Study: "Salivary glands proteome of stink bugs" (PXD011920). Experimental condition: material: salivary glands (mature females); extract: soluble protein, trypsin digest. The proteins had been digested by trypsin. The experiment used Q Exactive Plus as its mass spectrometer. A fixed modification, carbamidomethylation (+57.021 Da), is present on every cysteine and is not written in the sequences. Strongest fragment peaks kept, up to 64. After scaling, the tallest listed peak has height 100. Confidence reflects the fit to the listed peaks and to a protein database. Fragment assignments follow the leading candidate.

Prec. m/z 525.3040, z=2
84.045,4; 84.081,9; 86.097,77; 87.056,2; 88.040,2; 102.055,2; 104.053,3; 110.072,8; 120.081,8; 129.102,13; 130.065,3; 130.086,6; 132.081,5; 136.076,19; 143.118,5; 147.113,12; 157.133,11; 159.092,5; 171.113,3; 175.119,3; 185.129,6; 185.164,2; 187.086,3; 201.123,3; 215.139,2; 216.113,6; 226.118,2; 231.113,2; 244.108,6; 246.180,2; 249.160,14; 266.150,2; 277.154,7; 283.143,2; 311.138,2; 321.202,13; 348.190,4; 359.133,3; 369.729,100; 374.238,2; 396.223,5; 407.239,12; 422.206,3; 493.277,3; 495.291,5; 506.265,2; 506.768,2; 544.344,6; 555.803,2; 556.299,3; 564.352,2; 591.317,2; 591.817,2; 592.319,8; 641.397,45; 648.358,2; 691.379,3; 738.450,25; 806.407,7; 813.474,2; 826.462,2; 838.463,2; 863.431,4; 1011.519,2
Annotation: a1 at 84.045 | imm K-NH3 at 84.081 | imm L/I at 86.097 | y1-H2O at 129.102 | y1-NH3 at 130.086 | internal GL-CO at 143.118 | y1 at 147.113 | internal GL at 171.113 | internal SL at 201.123 | y2 at 246.180 | y6^2 at 321.202 | y7^2 at 369.729 | y3 at 374.238 | internal PGLQ at 396.223 | internal PPGLQ at 493.277 | internal PGLQV at 495.291 | b5 at 506.265 | y5 at 544.344 | y6 at 641.397 | y7 at 738.450
Best match: (-17.03)-QSLPPGLQVK (confidence 95%)
Precursor error: +1.7 ppm
Explained intensity: 64%
Precursor neutral mass: 1048.593 Da
Order taken from the database: Q1-L3, G6-L7